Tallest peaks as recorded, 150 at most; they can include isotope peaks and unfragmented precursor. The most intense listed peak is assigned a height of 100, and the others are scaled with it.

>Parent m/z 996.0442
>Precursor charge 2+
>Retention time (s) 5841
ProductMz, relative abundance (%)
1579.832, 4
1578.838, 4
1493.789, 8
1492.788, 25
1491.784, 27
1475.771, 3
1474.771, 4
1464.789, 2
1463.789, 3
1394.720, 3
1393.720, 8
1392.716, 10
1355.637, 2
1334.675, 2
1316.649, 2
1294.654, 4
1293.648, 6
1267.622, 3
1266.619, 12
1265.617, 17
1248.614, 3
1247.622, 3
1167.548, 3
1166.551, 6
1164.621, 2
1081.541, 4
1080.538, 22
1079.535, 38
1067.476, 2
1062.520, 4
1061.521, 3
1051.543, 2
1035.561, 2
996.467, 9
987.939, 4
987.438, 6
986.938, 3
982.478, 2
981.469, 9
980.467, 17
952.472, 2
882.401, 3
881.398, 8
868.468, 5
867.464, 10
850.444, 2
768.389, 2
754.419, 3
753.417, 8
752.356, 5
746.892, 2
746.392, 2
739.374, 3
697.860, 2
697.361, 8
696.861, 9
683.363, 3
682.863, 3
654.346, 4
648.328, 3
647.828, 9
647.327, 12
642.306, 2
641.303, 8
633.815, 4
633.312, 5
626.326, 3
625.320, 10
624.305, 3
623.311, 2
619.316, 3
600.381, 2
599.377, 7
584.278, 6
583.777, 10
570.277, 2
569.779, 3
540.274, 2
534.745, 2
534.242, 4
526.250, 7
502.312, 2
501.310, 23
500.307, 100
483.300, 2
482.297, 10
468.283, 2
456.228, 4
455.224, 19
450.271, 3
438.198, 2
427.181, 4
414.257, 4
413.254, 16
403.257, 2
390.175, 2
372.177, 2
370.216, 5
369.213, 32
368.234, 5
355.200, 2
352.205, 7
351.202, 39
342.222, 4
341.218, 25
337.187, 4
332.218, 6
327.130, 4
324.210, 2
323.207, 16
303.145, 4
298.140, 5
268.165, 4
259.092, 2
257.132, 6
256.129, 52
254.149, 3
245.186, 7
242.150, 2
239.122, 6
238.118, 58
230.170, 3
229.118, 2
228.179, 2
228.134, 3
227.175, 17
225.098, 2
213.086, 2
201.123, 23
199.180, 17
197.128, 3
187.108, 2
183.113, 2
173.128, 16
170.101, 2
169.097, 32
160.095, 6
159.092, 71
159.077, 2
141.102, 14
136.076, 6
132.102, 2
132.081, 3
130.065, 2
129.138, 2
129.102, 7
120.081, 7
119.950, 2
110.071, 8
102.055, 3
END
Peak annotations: 132.10 is y1 +L, 245.19 is y2 +I, 332.22 is y3 +S, 403.26 is y4 +A, 500.31 is y5 +P, 599.38 is y6 +V, 1578.84 is y15, 227.18 is b2 +LI, 413.25 is b3 +W, 739.37 is b6 +PDN, 867.46 is b7 +K, 1035.56 is b9 +PA, 1293.65 is b11 +EE, 647.33 is b11^2, 1392.72 is b12 +V, 696.86 is b12^2, 1491.78 is b13 +V, 746.39 is b13^2, 482.30 is y5-H2O, 850.44 is b7-NH3, 199.18 is a2, 1463.79 is a13, 238.12 is PAS-H2O internal, 256.13 is PAS internal, 268.17 is VPA internal, 298.14 is PAE internal, 327.13 is PDN internal, 355.20 is VPAS internal, 369.21 is PASI internal, 427.18 is PAEE internal, 455.22 is PDNK internal, 526.25 is PAEEV internal, 623.31 is PDNKPA internal, 625.32 is PAEEVV internal, 102.06 is immonium E, 159.09 is immonium W, 160.10 is immonium W+i, 228.18 is b2+i, 239.12 is PAS-H2O internal+i, 257.13 is PAS internal+i, 370.22 is PASI internal+i, 414.26 is b3+i, 456.23 is PDNK internal+i, 483.30 is y5-H2O+i, 501.31 is y5+i, 502.31 is y5+2i, 600.38 is y6+i, 626.33 is PAEEVV internal+i, 647.83 is b11^2+i, 648.33 is b11^2+2i, 697.36 is b12^2+i, 697.86 is b12^2+2i, 746.89 is b13^2+i, 868.47 is b7+i, 1294.65 is b11+i, 1393.72 is b12+i, 1394.72 is b12+2i, 1464.79 is a13+i, 1492.79 is b13+i, 1493.79 is b13+2i, 1579.83 is y15+i
ID: LIWPDNKPAEEVVPASIL (confident)
Modifications: none | Formula: C93H147N21O27 | Precursor error: -1.8 ppm | From protein: Dihydroxyacetone phosphate acyltransferase (GNPAT, O15228) | Location: 423-440 | Species: Homo sapiens | Order not fixed by the main ion series: P4-N6, P8-A9

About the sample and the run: Taxonomy: Homo sapiens. Sample details: material: prefrontal cortex, sarkosyl-insoluble filament extract; clinical group: FTLD-TDP type C; extract: sarkosyl-insoluble, chymotrypsin digest; fraction: 1. Protease for the digest: chymotrypsin. Setup: Q Exactive Plus, HCD.